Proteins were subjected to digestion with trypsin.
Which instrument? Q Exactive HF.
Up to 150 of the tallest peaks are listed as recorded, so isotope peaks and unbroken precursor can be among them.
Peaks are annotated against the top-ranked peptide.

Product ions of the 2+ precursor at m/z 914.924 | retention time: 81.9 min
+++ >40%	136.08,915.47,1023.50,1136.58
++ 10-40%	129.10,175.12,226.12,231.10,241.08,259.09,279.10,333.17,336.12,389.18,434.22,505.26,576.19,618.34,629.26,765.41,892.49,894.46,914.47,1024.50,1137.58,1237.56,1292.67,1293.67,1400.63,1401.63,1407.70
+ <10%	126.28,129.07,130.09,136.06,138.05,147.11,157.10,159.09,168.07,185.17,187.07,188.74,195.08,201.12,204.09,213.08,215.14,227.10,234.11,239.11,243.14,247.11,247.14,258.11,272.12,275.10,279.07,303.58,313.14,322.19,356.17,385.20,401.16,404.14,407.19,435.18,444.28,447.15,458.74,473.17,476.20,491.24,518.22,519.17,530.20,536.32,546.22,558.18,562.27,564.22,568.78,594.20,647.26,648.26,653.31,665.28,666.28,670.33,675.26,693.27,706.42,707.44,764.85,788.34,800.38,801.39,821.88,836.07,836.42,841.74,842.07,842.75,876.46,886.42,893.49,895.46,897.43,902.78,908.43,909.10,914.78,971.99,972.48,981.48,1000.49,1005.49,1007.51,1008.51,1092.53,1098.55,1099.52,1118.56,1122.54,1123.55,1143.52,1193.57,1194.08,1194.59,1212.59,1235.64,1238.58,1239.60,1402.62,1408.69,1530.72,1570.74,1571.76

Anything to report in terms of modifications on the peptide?
No, none to report.

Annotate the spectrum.
129.10 [y1-H2O] | 130.09 [y1-NH3] | 136.08 [Y immonium] | 147.11 [y1] | 157.10 [internal GV] | 187.07 [internal GE] | 231.10 [a2] | 241.08 [b2-H2O] | 259.09 [b2] | 272.12 [internal DGV] | 279.10 [internal YD] | 333.17 [y3] | 336.12 [internal YDG] | 385.20 [internal DGVI] | 404.14 [b3-H2O] | 434.22 [y4] | 435.18 [internal YDGV] | 505.26 [y5] | 519.17 [b4-H2O] | 576.19 [b5-H2O] | 594.20 [b5] | 618.34 [y6] | 665.28 [a6] | 666.28 [a6 iso1] | 675.26 [b6-H2O] | 693.27 [b6] | 765.41 [y7] | 788.34 [b7-H2O] | 876.46 [y8-H2O] | 894.46 [y8] | 895.46 [y8 iso1] | 1005.49 [y9-H2O] | 1023.50 [y9] | 1024.50 [y9 iso1] | 1118.56 [y10-H2O] | 1136.58 [y10] | 1137.58 [y10 iso1] | 1235.64 [y11] | 1292.67 [y12] | 1293.67 [y12 iso1] | 1407.70 [y13] | 1408.69 [y13 iso1] | 1570.74 [y14]

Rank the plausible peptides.
- EEYDGVIEEFLATGEK (confidence 99%)

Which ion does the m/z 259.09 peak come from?
Identity of m/z 259.09: b2 - the first 2 residues (EE), charge 1+.

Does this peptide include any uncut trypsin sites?
Zero.

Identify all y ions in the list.
y1, y3, y4, y5, y6, y7, y8, y9, y10, y11, y12, y13 and y14.

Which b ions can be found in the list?
b2, b5 and b6.